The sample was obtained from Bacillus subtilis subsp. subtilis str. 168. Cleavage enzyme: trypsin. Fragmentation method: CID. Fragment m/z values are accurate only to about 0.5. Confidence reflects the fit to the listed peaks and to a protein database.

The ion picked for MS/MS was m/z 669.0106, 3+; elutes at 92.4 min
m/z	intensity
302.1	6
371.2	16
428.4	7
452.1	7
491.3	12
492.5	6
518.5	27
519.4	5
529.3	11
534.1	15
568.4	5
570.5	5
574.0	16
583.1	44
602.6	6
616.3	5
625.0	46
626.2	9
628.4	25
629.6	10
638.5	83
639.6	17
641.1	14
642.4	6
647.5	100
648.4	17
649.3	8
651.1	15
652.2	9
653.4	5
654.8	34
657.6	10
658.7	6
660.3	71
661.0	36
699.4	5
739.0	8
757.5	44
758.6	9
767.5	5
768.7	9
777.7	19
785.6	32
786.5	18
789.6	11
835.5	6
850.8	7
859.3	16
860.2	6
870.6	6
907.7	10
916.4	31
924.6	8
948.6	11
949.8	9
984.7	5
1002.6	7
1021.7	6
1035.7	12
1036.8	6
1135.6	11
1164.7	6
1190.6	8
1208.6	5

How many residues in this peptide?
The peptide is 17 residues long.

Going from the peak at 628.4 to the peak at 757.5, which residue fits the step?
The difference is 129.1, which corresponds to glutamate (E), residue mass 129.0.

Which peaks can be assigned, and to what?
428.4,y4
452.1,b3
529.3,y5
568.4,b9++
625.0,b10++
628.4,y6
629.6,y6 13C
739.0,b12++
757.5,y7
758.6,y7 13C
777.7,y14++
789.6,b13++
835.5,b6
859.3,y15++
870.6,y8
916.4,y16++
984.7,y9
1135.6,b9

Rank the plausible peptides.
[+43.0058]-MNYNIRGENIEVTPALK
Match probability: 0.85

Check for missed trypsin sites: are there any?
The chain stayed uncut after R6, which makes 1.

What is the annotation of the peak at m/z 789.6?
The ion observed at m/z 789.6 is b13++. It represents the first 13 residues (MNYNIRGENIEVT), charge 2+.